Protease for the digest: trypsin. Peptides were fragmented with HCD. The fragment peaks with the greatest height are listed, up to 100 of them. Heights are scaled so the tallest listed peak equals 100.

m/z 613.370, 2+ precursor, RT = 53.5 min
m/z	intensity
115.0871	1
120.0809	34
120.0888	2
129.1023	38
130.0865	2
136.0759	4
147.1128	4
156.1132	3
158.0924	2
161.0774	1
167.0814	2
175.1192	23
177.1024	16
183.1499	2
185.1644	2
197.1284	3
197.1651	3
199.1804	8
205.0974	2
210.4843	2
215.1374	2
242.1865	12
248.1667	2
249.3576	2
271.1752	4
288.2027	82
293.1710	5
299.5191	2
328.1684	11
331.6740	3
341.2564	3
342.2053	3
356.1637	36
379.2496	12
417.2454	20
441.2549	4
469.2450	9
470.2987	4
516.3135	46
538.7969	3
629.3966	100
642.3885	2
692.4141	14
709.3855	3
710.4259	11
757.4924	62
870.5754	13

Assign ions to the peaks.
mz,ion
175.1192,y1 +R
288.2027,y2 +L
417.2454,y3 +E
516.3135,y4 +V
629.3966,y5 +L
757.4924,y6 +K
379.2496,y6^2+
870.5754,y7 +L
356.1637,b3 +(-17.03)-QML
469.2450,b4 +L
710.4259,b6 +KL
158.0924,y1-17
271.1752,y2-17
692.4141,b6-18
328.1684,a3
441.2549,a4
242.1865,internal-LK
341.2564,internal-KLV
470.2987,internal-KLVE

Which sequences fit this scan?
1. (-17.03)-QMLLKLVELR (prob. 99%)

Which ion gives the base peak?
The ion observed at m/z 629.3966 is y5. It represents the last 5 residues (LVELR), charge 1+.

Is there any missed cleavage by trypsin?
1; cleavage was missed after K5.

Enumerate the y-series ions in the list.
y1, y2, y3, y4, y5, y6 and y7.